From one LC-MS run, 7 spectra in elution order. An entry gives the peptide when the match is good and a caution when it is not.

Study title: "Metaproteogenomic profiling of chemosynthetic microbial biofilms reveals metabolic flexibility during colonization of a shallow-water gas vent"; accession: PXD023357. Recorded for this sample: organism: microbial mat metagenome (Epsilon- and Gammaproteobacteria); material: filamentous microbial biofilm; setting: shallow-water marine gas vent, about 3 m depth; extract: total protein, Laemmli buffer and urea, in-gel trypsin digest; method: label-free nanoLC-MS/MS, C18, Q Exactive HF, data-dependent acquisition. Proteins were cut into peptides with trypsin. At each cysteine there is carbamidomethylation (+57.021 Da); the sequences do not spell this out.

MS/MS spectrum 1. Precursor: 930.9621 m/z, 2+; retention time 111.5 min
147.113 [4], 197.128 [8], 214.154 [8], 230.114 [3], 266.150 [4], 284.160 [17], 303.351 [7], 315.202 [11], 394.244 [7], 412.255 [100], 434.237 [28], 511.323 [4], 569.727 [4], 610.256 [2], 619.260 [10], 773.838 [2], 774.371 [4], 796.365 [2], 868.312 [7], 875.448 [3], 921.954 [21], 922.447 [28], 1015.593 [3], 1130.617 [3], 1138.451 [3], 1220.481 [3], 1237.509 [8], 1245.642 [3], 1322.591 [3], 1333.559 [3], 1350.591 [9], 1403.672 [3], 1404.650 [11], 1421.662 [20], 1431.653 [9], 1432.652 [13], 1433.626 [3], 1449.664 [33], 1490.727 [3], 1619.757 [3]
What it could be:
#1 QLDNMDDGNVIIVPPAK and a sodium ion in place of a proton (+21.982 Da), position not fixed by the fragments	0.40
Ion assignments: 412.255 = y4 | 1449.664 = b13 | 922.447 = p-17^2+ | 921.954 = p-18^2+ | 1421.662 = a13 | 1432.652 = b13-18 isotope | 315.202 = y3 | 1350.591 = b12 | 1431.653 = b13-18 | 214.154 = a2 | 197.128 = internal VP | 1237.509 = b11 | 394.244 = y4-18 | 511.323 = y5 | 147.113 = y1 | 266.150 = internal PPA | 1333.559 = b12-17 | 1619.757 = y15 | 1322.591 = a12 | 1220.481 = b11-17

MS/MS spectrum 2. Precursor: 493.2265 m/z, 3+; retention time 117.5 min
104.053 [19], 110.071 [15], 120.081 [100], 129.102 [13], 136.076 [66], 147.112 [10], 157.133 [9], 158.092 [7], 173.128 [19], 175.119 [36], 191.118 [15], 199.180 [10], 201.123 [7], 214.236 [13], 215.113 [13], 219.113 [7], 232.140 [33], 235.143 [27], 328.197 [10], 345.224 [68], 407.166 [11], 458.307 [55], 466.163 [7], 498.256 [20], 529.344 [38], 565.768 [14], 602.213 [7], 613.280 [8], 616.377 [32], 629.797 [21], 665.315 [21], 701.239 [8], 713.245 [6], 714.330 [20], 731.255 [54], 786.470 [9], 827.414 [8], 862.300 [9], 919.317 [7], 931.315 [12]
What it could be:
#1 FAQSGSEMSALLGR and an aluminium ion in place of three protons (+23.958 Da), position not fixed by the fragments	0.90
Ion assignments: 120.081 = imm F | 345.224 = y3 | 458.307 = y4 | 731.255 = b7 | 529.344 = y5 | 175.119 = y1 | 232.140 = y2 | 616.377 = y6 | 104.053 = imm M | 191.118 = a2 | 215.113 = y2-17 | 931.315 = b9-18 | 328.197 = y3-17 | 862.300 = b8 | 158.092 = y1-17 | 219.113 = b2 | 713.245 = b7-18

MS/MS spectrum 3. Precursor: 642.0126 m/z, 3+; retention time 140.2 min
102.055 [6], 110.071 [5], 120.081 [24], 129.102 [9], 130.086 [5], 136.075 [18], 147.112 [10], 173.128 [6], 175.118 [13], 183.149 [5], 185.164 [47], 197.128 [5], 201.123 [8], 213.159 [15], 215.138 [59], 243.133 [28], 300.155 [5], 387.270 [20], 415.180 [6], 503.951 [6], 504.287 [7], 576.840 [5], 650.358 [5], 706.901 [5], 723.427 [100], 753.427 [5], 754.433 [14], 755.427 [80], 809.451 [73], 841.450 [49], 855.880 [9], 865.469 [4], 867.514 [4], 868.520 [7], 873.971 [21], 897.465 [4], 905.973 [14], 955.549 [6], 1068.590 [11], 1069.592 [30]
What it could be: unknown

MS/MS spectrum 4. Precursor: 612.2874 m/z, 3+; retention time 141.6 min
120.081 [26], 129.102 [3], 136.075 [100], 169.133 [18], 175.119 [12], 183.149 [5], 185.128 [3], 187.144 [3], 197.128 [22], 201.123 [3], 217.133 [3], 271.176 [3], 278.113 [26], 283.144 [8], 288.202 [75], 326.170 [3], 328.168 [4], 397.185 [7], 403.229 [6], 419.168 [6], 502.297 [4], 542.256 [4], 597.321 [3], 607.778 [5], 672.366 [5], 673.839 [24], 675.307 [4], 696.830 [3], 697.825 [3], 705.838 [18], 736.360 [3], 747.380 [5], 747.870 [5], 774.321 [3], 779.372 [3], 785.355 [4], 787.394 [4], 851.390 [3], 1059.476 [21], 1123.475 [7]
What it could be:
#1 GGYFPVMPIDSM[Oxidation]VDLR with a sodium ion in place of a proton (+21.982 Da); the site is not settled	0.90
Ion assignments: 136.075 = imm Y | 288.202 = y2 | 120.081 = imm F | 278.113 = b3 | 673.839 = y12-64^2+ | 197.128 = internal PV | 705.838 = y12^2+ | 169.133 = internal PV-28 | 175.119 = y1 | 403.229 = y3 | 672.366 = y6-64 | 607.778 = y10^2+ | 542.256 = y9^2+ | 328.168 = internal PVM | 502.297 = y4 | 779.372 = y13^2+ | 271.176 = y2-17 | 696.830 = y12-18^2+ | 736.360 = y6

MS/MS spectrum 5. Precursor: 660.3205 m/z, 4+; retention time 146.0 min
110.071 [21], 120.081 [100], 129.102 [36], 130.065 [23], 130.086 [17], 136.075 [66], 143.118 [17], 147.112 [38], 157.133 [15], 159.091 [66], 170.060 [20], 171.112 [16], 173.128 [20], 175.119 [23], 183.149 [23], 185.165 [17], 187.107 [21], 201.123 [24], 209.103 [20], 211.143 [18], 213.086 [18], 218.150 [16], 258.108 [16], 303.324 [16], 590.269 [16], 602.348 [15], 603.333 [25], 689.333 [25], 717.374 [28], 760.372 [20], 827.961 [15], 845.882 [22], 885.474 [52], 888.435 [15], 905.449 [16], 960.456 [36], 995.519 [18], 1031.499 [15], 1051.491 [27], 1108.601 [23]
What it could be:
#1 ASHFFVAQYWADALAN[Deamidated]GADAELAAK	0.90
Modifications: deamidation on N16 | Molecular formula: C121H172N30O37 | Calculated monoisotopic mass: 2637.2500 Da | Precursor error: +1.1 ppm | Matched intensity: 61%
Ion assignments: 120.081 = imm F | 159.091 = imm W | 136.075 = imm Y | 147.112 = y1 | 960.456 = y10 | 129.102 = y1-18 | 717.374 = y7 | 1051.491 = b9 | 689.333 = b6 | 201.123 = y2-17 | 110.071 = imm H | 760.372 = b7 | 143.118 = internal VA-28 | 130.086 = y1-17 | 258.108 = internal ADA | 171.112 = internal VA | 218.150 = y2 | 590.269 = b5 | 1031.499 = y11 | 888.435 = b8 | 602.348 = y6

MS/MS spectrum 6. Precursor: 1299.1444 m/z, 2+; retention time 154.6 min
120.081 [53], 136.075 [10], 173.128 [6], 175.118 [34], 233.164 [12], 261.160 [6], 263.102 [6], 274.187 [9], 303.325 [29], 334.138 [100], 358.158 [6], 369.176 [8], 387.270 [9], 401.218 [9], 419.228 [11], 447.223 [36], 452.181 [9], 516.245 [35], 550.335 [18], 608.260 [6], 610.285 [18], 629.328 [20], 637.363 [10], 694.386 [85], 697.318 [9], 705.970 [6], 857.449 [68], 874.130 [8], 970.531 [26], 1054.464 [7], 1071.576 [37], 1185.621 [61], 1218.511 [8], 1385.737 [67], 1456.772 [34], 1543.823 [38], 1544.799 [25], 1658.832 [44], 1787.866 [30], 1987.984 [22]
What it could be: unidentified

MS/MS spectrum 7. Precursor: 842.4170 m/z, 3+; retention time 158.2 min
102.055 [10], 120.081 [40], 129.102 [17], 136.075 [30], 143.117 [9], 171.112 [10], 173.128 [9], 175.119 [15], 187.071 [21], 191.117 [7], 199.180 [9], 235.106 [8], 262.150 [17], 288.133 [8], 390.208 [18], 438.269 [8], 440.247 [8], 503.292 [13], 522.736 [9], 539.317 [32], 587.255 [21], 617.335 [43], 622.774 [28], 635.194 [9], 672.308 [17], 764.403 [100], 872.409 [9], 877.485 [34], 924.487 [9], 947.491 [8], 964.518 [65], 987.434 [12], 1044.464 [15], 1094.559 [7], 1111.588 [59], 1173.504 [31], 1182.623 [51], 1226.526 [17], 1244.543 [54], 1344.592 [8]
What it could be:
#1 TPGALVSMDN[Deamidated]GEAVAFSIFNLQSR	0.95
Modifications: deamidation on N10 | Molecular formula: C110H173N29O37S | Calculated monoisotopic mass: 2524.2268 Da | Precursor error: +0.9 ppm | Matched intensity: 79%
Ion assignments: 764.403 = y6 | 964.518 = y8 | 1111.588 = y9 | 1244.543 = b13 | 1182.623 = y10 | 617.335 = y5 | 120.081 = imm F | 877.485 = y7 | 539.317 = b6 | 1173.504 = b12 | 187.071 = internal GE | 390.208 = y3 | 262.150 = y2 | 1226.526 = b13-18 | 1044.464 = b11 | 175.119 = y1 | 503.292 = y4 | 987.434 = b10 | 171.112 = a2 | 102.055 = imm E | 872.409 = b9 | 440.247 = b5 | 438.269 = internal PGALV | 235.106 = internal FS | 947.491 = y8-17 | 1094.559 = y9-17